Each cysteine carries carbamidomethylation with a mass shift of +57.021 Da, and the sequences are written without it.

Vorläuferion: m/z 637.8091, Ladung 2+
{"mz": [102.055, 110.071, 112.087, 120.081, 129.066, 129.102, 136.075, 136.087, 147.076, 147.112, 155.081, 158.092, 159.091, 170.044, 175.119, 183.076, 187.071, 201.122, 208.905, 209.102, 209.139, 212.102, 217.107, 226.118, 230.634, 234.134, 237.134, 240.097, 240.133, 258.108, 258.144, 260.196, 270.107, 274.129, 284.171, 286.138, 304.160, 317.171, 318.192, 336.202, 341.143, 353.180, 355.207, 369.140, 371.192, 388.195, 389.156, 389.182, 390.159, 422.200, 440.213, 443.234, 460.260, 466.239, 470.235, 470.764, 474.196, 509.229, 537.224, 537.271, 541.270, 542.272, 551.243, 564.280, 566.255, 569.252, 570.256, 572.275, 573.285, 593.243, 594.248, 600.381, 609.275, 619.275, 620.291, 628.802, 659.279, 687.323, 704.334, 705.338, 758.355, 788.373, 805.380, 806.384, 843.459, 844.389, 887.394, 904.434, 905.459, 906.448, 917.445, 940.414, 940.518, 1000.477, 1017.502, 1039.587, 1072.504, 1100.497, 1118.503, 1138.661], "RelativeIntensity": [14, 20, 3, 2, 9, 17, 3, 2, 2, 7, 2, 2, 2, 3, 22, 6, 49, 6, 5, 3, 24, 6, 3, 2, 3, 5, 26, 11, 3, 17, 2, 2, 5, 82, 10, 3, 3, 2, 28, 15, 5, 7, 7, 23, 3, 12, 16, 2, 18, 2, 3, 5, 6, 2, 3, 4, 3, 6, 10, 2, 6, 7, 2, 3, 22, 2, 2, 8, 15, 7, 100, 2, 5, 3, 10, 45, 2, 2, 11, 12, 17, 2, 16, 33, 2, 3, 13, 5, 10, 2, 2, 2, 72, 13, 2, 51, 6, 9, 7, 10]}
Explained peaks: 175.119 = y1 +R; 304.160 = y2 +E; 460.260 = y3 +R; 388.195 = y5^2+ +WE; 904.434 = y6 +E; 1017.502 = y7 +L; 573.285 = y8^2+ +Q; 258.108 = b2 +EQ; 371.192 = b3 +L; 1100.497 = b8; 158.092 = y1-17; 443.234 = y3-17; 572.275 = y4-17; 758.355 = y5-17; 887.394 = y6-17; 1000.477 = y7-17; 564.280 = y8-18^2+; 240.097 = b2-18; 353.180 = b3-18; 102.055 = a1; 1072.504 = a8; 628.802 = parent-18^2+; 112.087 = Imm-R-17; 159.091 = Imm-W
Putative IDs:
#1 EQLEWERER - 0.99
PTMs: none | Chemical formula: C54H83N17O19 | Calculated mass: 1273.6051 Da | Precursor mass error: -1.1 ppm | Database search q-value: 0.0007 | Protein: Protein enabled homolog (ENAH, Q8N8S7) | Protein positions: 254-262 | Taxon: Homo sapiens | Observed mass: 1273.604 Da
Probable co-eluting peptide: HVVPNEVVVQR (2+), giving 237.134 = b2; 336.202 = b3; 600.381 = y5; 940.518 = y8; 1039.587 = y9; 1138.661 = y10

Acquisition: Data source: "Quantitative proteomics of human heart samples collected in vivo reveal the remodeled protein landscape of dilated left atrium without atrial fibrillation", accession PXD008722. The specimen is from Homo sapiens. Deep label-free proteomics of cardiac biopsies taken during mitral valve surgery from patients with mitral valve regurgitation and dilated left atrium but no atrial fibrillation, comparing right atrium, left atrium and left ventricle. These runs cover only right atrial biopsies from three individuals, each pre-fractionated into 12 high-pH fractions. Sample conditions: material: right atrium biopsy; clinical group: mitral valve regurgitation; fraction: 8. Protein digestion was performed with trypsin. Peptides were fragmented with HCD and the spectra were recorded on Q Exactive.